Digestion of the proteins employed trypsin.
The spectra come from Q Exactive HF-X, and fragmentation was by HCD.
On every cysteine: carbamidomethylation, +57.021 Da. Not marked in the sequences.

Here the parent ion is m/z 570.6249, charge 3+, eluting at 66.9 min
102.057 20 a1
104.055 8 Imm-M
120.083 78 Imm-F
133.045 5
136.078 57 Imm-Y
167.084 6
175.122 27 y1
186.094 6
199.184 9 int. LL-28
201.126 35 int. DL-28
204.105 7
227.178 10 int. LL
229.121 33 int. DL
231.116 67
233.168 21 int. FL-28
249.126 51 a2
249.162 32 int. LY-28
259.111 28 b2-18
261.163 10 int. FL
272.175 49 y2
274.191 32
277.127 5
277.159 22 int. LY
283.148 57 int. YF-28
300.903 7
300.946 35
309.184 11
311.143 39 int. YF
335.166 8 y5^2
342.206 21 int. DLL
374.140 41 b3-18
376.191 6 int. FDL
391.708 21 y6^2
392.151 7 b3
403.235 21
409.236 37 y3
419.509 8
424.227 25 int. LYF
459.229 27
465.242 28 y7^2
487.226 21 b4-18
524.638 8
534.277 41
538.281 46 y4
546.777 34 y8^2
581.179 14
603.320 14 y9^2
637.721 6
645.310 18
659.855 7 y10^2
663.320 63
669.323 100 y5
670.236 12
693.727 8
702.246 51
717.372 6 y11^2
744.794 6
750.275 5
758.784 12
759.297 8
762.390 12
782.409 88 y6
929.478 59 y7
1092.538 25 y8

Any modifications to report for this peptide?
Modifications to report: none.

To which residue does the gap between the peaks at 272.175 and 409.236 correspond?
Gap 137.061: histidine (H), residue mass 137.059.

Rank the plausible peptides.
#1 EFDLLYFLMEHPR (confidence 99%)

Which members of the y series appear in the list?
y1, y2, y3, y4, y5, y6, y7, y8, y9, y10 and y11.

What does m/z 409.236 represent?
Peak m/z 409.236 -> y3: the last 3 residues (HPR), charge 1+.

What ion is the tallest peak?
Peak at m/z 669.323, assigned y5: the last 5 residues (MEHPR), charge 1+.

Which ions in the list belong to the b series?
b3.